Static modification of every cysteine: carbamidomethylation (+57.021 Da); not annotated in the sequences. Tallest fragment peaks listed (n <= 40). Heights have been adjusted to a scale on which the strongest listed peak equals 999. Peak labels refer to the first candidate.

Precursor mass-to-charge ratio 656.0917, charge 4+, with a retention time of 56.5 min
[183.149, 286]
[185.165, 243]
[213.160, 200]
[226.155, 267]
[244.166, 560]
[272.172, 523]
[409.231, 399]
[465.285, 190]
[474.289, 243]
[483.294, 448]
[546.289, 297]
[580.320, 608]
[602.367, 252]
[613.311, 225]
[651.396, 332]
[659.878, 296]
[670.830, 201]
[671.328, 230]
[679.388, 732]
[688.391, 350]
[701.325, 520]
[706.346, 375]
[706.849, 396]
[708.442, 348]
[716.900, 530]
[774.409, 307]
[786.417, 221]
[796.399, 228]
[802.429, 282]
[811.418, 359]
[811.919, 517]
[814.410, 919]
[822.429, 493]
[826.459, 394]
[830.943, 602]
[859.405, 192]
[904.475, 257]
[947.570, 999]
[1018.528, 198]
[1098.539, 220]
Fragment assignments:
| m/z | ion |
|---|---|
| 244.166 | y2 |
| 483.294 | y5 |
| 708.442 | y7 |
| 947.570 | y10 |
| 474.289 | y10++ |
| 602.367 | y13++ |
| 659.878 | y14++ |
| 688.391 | y15++ |
| 716.900 | y16++ |
| 802.429 | y18++ |
| 830.943 | y19++ |
| 904.475 | y20++ |
| 701.325 | b8 |
| 814.410 | b9 |
| 226.155 | y2-H2O |
| 822.429 | y19-NH3++ |
| 796.399 | b9-H2O |
| 786.417 | a9 |
| 465.285 | int(PAAPK) |
Potential peptides:
* APSSPFGGLFGGNGGN(deam)GAKPAAPKPAAPK 0.90
Monoisotopic mass: 2620.3398 Da
Explained intensity: 53%
Bond coverage: 12 of 28
Protein's organism: Ectocarpus siliculosus
Observed mass: 2620.338 Da

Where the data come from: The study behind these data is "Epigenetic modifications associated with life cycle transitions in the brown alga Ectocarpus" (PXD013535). Origin (species): Ectocarpus siliculosus. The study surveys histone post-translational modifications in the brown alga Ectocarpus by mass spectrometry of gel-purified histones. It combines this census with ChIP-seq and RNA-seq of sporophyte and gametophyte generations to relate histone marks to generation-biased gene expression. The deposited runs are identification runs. Sample details: strain: Ec32; material: histones from isolated nuclei; extract: acid-extracted histones, SDS-PAGE gel band, protease digest. Digestion was done with trypsin. Instrument and fragmentation method: Q Exactive HF-X, HCD.